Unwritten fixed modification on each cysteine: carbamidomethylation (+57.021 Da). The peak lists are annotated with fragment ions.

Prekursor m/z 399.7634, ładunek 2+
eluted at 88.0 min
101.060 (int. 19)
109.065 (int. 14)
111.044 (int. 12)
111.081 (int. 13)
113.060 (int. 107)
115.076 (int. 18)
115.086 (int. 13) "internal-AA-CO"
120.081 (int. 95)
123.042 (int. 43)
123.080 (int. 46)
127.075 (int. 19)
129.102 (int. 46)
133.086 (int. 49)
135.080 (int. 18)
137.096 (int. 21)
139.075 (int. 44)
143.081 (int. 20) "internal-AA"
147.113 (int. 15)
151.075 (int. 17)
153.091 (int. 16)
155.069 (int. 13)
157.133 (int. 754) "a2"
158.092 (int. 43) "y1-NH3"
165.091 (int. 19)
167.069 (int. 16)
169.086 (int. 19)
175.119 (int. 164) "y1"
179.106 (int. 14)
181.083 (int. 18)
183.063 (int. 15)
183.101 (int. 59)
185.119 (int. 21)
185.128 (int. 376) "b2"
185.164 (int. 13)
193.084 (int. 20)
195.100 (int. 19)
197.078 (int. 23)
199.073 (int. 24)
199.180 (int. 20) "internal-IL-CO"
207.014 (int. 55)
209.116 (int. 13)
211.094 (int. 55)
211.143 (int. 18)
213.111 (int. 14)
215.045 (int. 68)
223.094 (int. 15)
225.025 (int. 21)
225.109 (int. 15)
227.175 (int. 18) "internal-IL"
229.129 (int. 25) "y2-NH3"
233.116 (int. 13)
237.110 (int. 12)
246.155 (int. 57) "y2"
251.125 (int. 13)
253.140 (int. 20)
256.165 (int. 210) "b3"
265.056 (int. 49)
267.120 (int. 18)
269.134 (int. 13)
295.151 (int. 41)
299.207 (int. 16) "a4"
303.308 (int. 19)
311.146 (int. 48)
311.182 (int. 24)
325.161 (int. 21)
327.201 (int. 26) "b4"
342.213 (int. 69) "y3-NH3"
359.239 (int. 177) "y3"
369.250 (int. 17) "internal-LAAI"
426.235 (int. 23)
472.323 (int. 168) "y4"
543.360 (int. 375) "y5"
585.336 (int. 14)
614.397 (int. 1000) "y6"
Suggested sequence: ALAAILAR - 0.99
Mods: none | Precursor error: -0.1 ppm | Intensity explained: 70% | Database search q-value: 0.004 | Observed mass: 797.512 Da

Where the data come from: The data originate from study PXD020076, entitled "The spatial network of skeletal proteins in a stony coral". Sample: Stylophora pistillata. Sample details: material: skeleton (cleaned skeletal powder); treatment: BS3 cross-linking; extract: EDTA-soluble skeletal organic matrix. Digestion was done with trypsin. Data acquired on Q Exactive HF.